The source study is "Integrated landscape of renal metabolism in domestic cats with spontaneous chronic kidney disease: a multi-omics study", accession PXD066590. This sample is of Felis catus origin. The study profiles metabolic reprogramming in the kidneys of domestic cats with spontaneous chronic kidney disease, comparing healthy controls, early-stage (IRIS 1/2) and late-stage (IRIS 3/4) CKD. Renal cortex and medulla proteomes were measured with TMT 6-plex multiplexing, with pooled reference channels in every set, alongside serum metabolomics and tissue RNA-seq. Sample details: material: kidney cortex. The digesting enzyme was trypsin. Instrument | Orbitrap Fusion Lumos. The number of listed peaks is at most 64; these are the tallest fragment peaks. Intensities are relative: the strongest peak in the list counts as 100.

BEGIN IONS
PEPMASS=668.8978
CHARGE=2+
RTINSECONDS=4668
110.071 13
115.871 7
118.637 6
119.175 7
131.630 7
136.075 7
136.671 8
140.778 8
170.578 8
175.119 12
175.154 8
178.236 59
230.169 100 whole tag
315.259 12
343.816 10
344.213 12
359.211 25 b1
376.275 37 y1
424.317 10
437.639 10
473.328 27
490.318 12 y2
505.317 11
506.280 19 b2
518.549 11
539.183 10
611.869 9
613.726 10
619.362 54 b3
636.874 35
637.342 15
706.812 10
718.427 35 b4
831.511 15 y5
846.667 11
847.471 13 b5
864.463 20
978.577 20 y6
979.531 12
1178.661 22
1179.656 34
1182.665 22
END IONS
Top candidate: (+229.16)-EFLVENK(+229.16), 99%
Modified residues: a TMT 6/10/11-plex tag on the N-terminus and a TMT 6/10/11-plex tag on K7
Calculated monoisotopic mass: 1335.7804 Da
Cleavages seen: 6 of 6
Source protein: CST complex subunit STN1 (STN1, A0ABI7VZ08)
Protein positions: 217-223
Organism: Felis catus
Measured neutral mass: 1335.781 Da
Residues the ladder does not order: none